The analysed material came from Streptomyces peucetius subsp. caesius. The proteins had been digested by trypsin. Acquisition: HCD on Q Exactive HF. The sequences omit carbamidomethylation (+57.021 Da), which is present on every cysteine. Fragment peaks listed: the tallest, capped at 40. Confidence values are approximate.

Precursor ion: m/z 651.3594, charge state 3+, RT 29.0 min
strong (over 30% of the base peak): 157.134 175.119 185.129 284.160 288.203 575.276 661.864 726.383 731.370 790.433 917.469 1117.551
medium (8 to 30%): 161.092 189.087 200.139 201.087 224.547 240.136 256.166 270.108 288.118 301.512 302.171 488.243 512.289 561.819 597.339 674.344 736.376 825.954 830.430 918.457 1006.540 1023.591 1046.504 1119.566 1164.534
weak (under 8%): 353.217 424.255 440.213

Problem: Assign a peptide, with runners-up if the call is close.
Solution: TSLAKEEAVPAGAGRPEIR
Posterior probability: 0.99
Close rivals: none in contention

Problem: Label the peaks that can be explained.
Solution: 161.092 a2 | 175.119 y1 | 189.087 b2 | 200.139 internal AK | 201.087 internal EA | 284.160 b3-H2O | 288.203 y2 | 302.171 b3 | 512.289 y10^2+ | 561.819 y11^2+ | 597.339 y12^2+ | 661.864 y13^2+ | 726.383 y14^2+ | 790.433 y15^2+ | 825.954 y16^2+ | 830.430 b8 | 1006.540 y10-NH3
Probable co-eluting peptide: AIAESVGVSSPER (2+, m/z 651.34): 185.129 b2 | 256.166 b3 | 575.276 y5 | 674.344 y6 | 731.370 y7 | 917.469 y9 | 1117.551 y11